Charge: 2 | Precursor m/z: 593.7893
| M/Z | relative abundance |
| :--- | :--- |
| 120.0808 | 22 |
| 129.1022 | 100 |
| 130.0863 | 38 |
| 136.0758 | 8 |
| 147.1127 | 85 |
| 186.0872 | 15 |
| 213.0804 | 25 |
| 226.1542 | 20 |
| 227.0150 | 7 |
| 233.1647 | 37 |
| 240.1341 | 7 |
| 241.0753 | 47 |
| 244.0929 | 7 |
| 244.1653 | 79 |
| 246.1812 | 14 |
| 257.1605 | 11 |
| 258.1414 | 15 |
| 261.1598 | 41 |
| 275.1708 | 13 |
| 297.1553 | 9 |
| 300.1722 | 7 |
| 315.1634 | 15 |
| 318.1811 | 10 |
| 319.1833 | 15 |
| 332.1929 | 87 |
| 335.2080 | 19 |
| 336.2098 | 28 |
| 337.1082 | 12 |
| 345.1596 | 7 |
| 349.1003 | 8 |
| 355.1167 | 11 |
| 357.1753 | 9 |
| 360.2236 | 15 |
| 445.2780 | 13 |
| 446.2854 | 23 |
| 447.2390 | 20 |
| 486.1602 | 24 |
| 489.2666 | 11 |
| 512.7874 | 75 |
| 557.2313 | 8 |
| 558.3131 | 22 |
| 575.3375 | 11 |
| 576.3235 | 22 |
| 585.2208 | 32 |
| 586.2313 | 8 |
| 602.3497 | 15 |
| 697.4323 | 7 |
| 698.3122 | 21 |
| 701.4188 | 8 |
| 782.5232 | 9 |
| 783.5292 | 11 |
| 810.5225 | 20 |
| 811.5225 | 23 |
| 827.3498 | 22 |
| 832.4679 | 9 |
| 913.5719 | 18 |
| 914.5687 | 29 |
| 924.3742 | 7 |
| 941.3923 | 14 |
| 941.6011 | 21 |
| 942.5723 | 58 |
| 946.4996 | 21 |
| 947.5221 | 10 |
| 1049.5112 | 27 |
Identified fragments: 129.1022 y1-H2O; 130.0863 y1-NH3; 147.1127 y1; 213.0804 a2; 241.0753 b2; 246.1812 y2; 337.1082 b3-H2O; 345.1596 int. NMV; 349.1003 int. CNM; 355.1167 b3; 357.1753 int. LEN; 360.2236 y3; 486.1602 b4; 489.2666 y4; 557.2313 a5; 585.2208 b5; 602.3497 y5; 698.3122 b6; 701.4188 y6; 827.3498 b7; 832.4679 y7; 924.3742 b8-NH3; 941.3923 b8; 946.4996 y8; 1049.5112 y9
Match: HCNMVLENVK (confidence 0.99)
PTMs: none | Molecular formula: C49H83N15O15S2 | Measured neutral mass: 1185.564 Da

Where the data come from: The sample derives from Homo sapiens. Digestion: trypsin. How were the spectra acquired? On Orbitrap Exploris 480, using HCD.